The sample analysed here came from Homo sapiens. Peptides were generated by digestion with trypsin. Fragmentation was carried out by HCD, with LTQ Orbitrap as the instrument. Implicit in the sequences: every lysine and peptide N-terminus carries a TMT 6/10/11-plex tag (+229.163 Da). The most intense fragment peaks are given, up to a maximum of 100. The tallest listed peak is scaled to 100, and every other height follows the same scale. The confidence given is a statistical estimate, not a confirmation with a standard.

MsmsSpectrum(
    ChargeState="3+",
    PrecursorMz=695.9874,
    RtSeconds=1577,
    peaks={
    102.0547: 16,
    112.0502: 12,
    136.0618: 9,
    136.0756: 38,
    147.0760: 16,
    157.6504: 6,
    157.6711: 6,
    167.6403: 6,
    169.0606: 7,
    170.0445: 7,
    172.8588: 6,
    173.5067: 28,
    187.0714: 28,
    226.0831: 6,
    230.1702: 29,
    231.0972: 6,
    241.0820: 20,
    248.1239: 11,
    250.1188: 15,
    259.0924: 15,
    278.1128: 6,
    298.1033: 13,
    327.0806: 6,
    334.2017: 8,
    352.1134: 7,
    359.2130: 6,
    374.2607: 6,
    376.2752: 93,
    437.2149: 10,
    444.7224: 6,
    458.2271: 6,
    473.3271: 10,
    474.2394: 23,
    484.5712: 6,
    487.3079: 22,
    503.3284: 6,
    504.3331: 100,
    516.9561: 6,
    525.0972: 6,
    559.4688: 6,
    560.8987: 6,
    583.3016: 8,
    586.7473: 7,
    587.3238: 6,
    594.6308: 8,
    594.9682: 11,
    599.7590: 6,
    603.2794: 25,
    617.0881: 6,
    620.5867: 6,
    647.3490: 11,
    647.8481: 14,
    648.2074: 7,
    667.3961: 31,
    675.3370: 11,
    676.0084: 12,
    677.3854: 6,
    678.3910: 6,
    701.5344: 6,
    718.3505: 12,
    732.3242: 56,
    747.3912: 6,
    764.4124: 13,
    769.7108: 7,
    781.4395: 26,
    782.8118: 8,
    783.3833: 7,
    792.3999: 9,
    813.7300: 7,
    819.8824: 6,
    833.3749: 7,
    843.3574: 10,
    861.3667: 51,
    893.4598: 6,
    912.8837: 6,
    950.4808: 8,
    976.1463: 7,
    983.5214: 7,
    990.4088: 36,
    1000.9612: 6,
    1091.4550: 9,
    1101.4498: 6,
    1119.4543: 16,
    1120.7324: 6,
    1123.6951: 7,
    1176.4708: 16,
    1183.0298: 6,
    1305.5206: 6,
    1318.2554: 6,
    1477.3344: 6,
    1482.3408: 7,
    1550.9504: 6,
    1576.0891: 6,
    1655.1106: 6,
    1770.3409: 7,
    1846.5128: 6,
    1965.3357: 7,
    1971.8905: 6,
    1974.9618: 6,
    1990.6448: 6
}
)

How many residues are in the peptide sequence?
Residues: 13.

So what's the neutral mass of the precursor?
2084.940 Da; that is (m/z − 1.00728) times 3.

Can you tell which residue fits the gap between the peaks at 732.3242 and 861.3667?
The gap amounts to 129.0425; the matching residue is glutamate (E) at residue mass 129.0426.

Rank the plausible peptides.
EDEEEEEGENYQK - confident

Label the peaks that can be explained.
* 102.0547 = imm. E
* 136.0756 = imm. Y
* 169.0606 = internal EG-H2O
* 187.0714 = internal EG
* 230.1702 = tag ion
* 231.0972 = internal EE-CO
* 241.0820 = internal EE-H2O
* 250.1188 = internal NY-CO
* 259.0924 = internal EE
* 278.1128 = internal NY
* 334.2017 = y3 2+
* 359.2130 = b1
* 376.2752 = y1
* 474.2394 = b2
* 487.3079 = y2-NH3
* 504.3331 = y2
* 603.2794 = b3
* 667.3961 = y3
* 732.3242 = b4
* 764.4124 = y4-NH3
* 781.4395 = y4
* 833.3749 = a5
* 843.3574 = b5-H2O
* 861.3667 = b5
* 893.4598 = y5-NH3
* 950.4808 = y6-NH3
* 990.4088 = b6
* 1091.4550 = a7
* 1101.4498 = b7-H2O
* 1119.4543 = b7
* 1176.4708 = b8
* 1305.5206 = b9

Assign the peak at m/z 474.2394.
m/z 474.2394 is identified as b2, representing the first 2 residues (ED), charge 1+.

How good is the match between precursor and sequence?
From the calculated m/z, 695.9882, an error of -1.2 ppm follows.

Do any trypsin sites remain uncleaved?
None were missed.